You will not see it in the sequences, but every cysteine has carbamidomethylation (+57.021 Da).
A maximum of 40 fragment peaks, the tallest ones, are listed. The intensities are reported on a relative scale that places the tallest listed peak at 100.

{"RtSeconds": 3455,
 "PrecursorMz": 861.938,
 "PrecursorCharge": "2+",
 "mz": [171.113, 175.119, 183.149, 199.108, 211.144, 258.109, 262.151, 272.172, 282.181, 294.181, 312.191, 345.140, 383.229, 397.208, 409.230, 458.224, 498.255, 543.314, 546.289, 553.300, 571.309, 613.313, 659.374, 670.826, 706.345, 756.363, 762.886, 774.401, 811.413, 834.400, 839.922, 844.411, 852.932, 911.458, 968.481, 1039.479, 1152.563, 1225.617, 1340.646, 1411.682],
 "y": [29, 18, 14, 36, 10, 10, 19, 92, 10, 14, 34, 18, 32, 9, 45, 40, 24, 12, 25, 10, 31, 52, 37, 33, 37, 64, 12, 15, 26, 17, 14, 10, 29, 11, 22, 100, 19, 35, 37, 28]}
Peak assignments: y1 +R at 175.119, y2 +S at 262.151, y7 at 756.363, y10 +PAD at 1039.479, y11 +I at 1152.563, b4 at 458.224, b5 +I at 571.309, b5-H2O at 553.300, a5 at 543.314, p-H2O^2+ at 852.932, int. IPA at 282.181, int. SEQ at 345.140, int. IPAD at 397.208
Sequence: LSEQIIPADPANPDSR (90%)
PTMs: none; Calculated monoisotopic mass: 1721.8584 Da; Matched intensity: 34%; Protein: Acetyl-CoA carboxylase, partial (ACC, D7FZG6); Taxon: Ectocarpus siliculosus; Neutral mass: 1721.861 Da; Stretches of unproven order: L1-Q4, P7-D9, P10-D14

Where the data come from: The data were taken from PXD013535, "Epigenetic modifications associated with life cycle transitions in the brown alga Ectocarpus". The sample was sourced from Ectocarpus siliculosus. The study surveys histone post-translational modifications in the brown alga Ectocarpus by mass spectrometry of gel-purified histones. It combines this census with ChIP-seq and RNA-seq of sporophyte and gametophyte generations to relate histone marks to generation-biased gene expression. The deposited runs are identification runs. Sample details: strain: Ec32; material: histones from isolated nuclei; extract: acid-extracted histones, SDS-PAGE gel band, protease digest. Enzymatic digestion was performed using trypsin. How were the spectra acquired? On Q Exactive HF-X, using HCD.